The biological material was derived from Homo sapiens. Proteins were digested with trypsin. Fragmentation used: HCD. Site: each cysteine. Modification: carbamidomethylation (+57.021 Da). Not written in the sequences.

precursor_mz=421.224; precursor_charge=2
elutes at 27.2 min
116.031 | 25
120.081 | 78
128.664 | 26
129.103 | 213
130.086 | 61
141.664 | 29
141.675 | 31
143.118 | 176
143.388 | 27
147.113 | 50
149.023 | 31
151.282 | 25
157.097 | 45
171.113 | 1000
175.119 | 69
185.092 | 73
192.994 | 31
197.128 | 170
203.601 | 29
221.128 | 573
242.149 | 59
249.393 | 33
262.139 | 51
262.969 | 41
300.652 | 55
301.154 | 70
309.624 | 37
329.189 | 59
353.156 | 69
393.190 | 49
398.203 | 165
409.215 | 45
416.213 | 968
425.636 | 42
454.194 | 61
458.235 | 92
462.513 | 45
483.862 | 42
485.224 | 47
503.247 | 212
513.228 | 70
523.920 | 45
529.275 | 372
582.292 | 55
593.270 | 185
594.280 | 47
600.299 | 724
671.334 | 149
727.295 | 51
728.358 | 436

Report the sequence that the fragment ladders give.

Taking the precursor at m/z 421.224 with its charge of 2+, we get a neutral mass of 840.433 Da.

y-ion series, C-terminus onward, starting at 19.018 (water plus a proton):
y1 147.113: +128.095 = K
y2 262.139: +115.026 = D
y4 416.213: +154.074 = a gap, perhaps G + P
y5 503.247: +87.034 = S
y6 600.299: +97.052 = P
y7 671.334: +71.035 = A
y8 728.358: +57.024 = G
What remains between the final y ion and the whole peptide (MH+)? 113.08 = L/I

b series, read from the N-terminus, starting from a proton (1.007):
b2 171.113: +170.106 = a gap, perhaps A + V, or G + L/I
b3 242.149: +71.036 = A

From these steps alone: LGAPS[gap 154.074]DK. Read L as L or I.

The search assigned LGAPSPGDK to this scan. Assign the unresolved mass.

The gap of 154.074 is PG, calculated 154.074.
Calculated mass 840.434 Da; observed 840.433 Da.

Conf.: 99%
Explained peaks:
147.11 → y1
262.14 → y2
416.21 → y4
503.25 → y5
600.30 → y6
300.65 → y6++
671.33 → y7
728.36 → y8
171.11 → b2
242.15 → b3
129.10 → y1-H2O
130.09 → y1-NH3
301.15 → y3-H2O
398.20 → y4-H2O
582.29 → y6-H2O
143.12 → a2
157.10 → internal PS-CO
185.09 → internal PS
454.19 → internal PSPGD